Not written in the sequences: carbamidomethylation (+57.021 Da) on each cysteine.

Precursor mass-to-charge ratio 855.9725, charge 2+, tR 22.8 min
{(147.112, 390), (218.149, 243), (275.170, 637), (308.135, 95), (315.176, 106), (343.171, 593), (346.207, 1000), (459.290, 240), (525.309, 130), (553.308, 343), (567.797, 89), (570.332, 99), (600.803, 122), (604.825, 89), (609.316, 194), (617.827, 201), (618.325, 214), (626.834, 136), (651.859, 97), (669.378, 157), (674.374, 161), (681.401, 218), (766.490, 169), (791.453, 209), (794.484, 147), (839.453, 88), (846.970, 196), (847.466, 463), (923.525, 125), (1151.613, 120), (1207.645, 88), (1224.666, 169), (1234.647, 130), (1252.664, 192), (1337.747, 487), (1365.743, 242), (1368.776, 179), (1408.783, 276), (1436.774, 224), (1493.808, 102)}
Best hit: EGRPIKIENNTIAGAK
Chance of being right: 0.99
Not ruled out: none close
Formula: C73H127N23O24
Monoisotopic mass: 1709.9424 Da
Mass error: -7.0 ppm
Backbone bonds with an ion: 13 of 15
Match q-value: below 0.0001
Protein: 4Fe-4S ferredoxin, iron-sulfur binding domain protein (Fjoh_1635, A5FJF2)
Protein positions: 114-129
Peak identities:
147.11 y1
218.15 y2
275.17 y3
346.21 y4
459.29 y5
674.37 y7
1368.78 y13
791.45 y15++
343.17 b3
553.31 b5
681.40 b6
794.48 b7
923.53 b8
1151.61 b10
1252.66 b11
626.83 b11++
1365.74 b12
1436.77 b13
1493.81 b14
567.80 b10-NH3++
1234.65 b11-H2O
617.83 b11-H2O++
618.33 b11-NH3++
315.18 a3
525.31 a5
766.49 a7
1224.67 a11
1337.75 a12
1408.78 a13
846.97 precursor-H2O++
847.47 precursor-NH3++

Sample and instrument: The sample analysed here came from Flavobacterium johnsoniae UW101. Sample details: strain: UW101; material: soluble fraction; extract: SDS-PAGE gel bands, trypsin digest. enzyme=trypsin. Instrument used: Orbitrap Fusion Lumos.